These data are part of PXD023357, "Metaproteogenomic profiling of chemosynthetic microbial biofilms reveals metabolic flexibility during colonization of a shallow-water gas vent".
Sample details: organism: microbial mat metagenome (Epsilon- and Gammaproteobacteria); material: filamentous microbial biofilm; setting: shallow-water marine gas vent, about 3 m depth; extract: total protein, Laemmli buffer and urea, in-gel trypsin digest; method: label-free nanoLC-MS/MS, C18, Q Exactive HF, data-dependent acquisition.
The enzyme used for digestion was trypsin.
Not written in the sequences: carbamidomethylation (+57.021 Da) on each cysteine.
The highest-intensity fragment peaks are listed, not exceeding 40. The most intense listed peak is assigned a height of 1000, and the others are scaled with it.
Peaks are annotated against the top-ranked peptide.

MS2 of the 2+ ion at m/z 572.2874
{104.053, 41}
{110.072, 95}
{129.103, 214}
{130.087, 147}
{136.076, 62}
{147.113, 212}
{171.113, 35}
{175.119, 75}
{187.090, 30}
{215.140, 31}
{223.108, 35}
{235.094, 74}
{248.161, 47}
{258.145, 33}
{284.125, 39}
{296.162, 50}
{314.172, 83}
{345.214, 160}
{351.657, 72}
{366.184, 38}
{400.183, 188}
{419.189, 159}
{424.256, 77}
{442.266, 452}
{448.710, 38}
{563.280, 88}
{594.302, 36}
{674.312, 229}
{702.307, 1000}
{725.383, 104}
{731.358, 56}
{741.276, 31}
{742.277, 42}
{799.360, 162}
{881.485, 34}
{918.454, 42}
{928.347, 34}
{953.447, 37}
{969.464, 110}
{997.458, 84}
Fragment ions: immonium M 104.05, y1-H2O 129.10, y1-NH3 130.09, y1 147.11, a2 235.09, y2 248.16, internal PGE 284.13, internal PPT 296.16, y3 345.21, b6^2 351.66, b7^2 400.18, b3 419.19, y4-H2O 424.26, y4 442.27, b8^2 448.71, precursor-H2O^2 563.28, a6 674.31, b6 702.31, y7 725.38, b7 799.36, y8 881.49, a9 969.46, b9 997.46
Leading candidate: MMRPGEPPTK
Probability: 98%
Molecular formula: C48H82N14O14S2
Precursor mass error: +2.3 ppm
Backbone bonds with an ion: 6 of 9
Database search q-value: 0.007